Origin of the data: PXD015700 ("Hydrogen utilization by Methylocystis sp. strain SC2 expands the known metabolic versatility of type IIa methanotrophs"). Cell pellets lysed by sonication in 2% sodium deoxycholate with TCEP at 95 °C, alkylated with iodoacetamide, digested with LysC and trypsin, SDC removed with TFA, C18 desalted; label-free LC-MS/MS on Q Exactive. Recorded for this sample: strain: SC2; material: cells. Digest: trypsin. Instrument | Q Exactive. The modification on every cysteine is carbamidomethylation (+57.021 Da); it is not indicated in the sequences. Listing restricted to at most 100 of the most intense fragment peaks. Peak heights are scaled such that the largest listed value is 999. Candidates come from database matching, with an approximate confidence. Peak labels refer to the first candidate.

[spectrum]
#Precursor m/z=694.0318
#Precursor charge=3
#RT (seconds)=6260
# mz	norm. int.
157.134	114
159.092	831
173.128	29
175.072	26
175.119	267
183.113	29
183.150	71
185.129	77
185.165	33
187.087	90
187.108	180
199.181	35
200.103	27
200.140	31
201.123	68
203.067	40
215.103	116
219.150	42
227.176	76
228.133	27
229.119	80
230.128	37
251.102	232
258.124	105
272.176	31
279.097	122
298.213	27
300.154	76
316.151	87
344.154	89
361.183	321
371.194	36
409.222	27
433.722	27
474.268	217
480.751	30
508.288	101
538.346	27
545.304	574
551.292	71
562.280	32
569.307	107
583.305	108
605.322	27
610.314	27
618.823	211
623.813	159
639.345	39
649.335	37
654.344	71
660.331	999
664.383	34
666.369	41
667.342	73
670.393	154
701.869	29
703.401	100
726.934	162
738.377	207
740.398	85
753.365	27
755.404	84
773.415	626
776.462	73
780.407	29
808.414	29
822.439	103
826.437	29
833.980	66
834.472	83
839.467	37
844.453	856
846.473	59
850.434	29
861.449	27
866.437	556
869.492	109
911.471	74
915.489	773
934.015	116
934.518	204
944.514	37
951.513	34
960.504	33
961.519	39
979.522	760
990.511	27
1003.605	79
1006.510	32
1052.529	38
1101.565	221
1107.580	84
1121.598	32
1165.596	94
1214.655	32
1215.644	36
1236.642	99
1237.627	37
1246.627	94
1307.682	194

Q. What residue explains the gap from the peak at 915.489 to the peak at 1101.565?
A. Gap: 186.076 | Match: tryptophan (W) | Residue mass: 186.079

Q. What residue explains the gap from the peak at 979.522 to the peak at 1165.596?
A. Gap: 186.074 | Match: tryptophan (W) | Residue mass: 186.079

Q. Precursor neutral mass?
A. In daltons, 2079.074, from (m/z − 1.00728) × 3.

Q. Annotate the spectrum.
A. 157.134 (internal-AI-CO), 159.092 (immonium W), 175.072 (a(2)), 175.119 (y(1)), 185.129 (internal-AI), 199.181 (internal-IL-CO), 200.103 (internal-AQ), 201.123 (internal-DI-CO), 203.067 (b(2)), 227.176 (internal-IL), 229.119 (internal-DI), 230.128 (internal-WA-CO), 258.124 (internal-WA), 300.154 (internal-AID), 316.151 (b(3)), 344.154 (y(3)-NH3), 361.183 (y(3)), 371.194 (internal-AAID), 433.722 (b(8)++), 474.268 (y(4)), 545.304 (y(5)), 551.292 (y(10)++), 583.305 (b(10)++), 610.314 (b(11)-NH3++), 618.823 (b(11)++), 639.345 (a(6)), 649.335 (b(6)-H2O), 654.344 (b(12)++), 660.331 (y(6)), 667.342 (b(6)), 738.377 (b(7)), 755.404 (y(7)-H2O), 773.415 (y(7)), 826.437 (y(15)++), 844.453 (y(8)), 866.437 (b(8)), 915.489 (y(9)), 961.519 (b(9)-H2O), 979.522 (b(9)), 1101.565 (y(10)), 1165.596 (b(10)), 1214.655 (y(11)), 1236.642 (b(11)), 1307.682 (b(12))

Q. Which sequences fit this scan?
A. SDILTHAQIWAAIDALGER (99%)

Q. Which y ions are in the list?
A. y1, y3, y4, y5, y6, y7, y8, y9, y10, y11 and y15.